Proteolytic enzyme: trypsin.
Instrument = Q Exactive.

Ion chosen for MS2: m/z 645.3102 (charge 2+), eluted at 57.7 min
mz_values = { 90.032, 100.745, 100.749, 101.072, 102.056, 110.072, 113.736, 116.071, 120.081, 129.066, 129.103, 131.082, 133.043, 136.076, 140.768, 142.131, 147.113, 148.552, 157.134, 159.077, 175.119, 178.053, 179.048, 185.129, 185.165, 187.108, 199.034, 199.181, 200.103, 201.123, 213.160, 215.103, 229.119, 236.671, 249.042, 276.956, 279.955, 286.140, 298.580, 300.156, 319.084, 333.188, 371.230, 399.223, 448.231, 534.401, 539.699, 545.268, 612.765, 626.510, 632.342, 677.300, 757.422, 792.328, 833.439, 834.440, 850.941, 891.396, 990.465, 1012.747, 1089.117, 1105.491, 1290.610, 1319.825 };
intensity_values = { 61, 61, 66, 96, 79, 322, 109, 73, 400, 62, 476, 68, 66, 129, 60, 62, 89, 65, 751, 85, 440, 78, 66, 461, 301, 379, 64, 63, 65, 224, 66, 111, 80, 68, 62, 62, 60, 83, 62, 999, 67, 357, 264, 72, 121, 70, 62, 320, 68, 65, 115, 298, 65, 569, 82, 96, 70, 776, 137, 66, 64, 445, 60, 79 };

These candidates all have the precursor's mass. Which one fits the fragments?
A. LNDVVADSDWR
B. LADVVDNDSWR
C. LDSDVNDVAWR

Result: B, LADVVDNDSWR. Matched b and y fragment ions: 1 for A, 10 for B and 2 for C.

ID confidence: 0.99
Fragment annotation: y1 at 175.119 | y3 at 448.231 | y5 at 677.300 | y6 at 792.328 | y7 at 891.396 | y8 at 990.465 | y9 at 1105.491 | b2 at 185.129 | b3 at 300.156 | b4 at 399.223 | a2 at 157.134 | a4 at 371.230 | internal DV-CO at 187.108 | internal DV at 215.103 | internal ADV at 286.140